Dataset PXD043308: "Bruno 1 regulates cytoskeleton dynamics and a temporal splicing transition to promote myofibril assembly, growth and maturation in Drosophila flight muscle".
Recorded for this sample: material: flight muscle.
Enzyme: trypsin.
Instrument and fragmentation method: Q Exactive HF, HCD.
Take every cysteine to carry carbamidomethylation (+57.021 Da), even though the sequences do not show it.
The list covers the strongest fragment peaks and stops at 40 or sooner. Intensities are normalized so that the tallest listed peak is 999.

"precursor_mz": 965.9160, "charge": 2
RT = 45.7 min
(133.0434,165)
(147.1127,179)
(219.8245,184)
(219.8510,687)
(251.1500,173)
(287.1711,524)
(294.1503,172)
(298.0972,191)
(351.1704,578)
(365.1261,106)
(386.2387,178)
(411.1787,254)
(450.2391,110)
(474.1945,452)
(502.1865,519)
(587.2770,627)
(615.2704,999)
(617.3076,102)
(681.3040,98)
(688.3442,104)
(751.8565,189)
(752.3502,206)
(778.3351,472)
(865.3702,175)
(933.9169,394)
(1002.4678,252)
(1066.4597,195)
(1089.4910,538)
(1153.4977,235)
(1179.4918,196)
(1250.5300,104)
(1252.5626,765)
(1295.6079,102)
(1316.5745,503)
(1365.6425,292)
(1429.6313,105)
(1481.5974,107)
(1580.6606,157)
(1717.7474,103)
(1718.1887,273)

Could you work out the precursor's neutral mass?
The calculation (m/z − 1.00728) × 2 returns 1929.817 Da.

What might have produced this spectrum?
GFCHLYSGQEACAVGM[+15.9949]K (0.99)

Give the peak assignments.
imm(C(cam)) (133.04), y1 (147.11), int HL (251.15), y3-CH4SO (287.17), y2 (294.15), int CH (298.10), y3 (351.17), b3 (365.13), y4-CH4SO (386.24), int CHL (411.18), y4 (450.24), a4 (474.19), b4 (502.19), a5 (587.28), b5 (615.27), y6-CH4SO (617.31), y6 (681.30), y7-CH4SO (688.34), y7 (752.35), b6 (778.34), b7 (865.37), p-CH4SO²⁺ (933.92), y10-CH4SO (1002.47), y10 (1066.46), y11 (1153.50), b10 (1179.49), b11 (1250.53), y12-CH4SO (1252.56), y12 (1316.57), y13-CH4SO (1365.64), y13 (1429.63), b13 (1481.60), b14 (1580.66)

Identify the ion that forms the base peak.
The ion b5 accounts for m/z 615.2704: the first 5 residues (GFCHL), charge 1+.

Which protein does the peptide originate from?
Pyruvate dehydrogenase E1 component subunit alpha (Pdha1, Q7KVX1), residues 137 to 153; it is shared, with other genes numbering 1.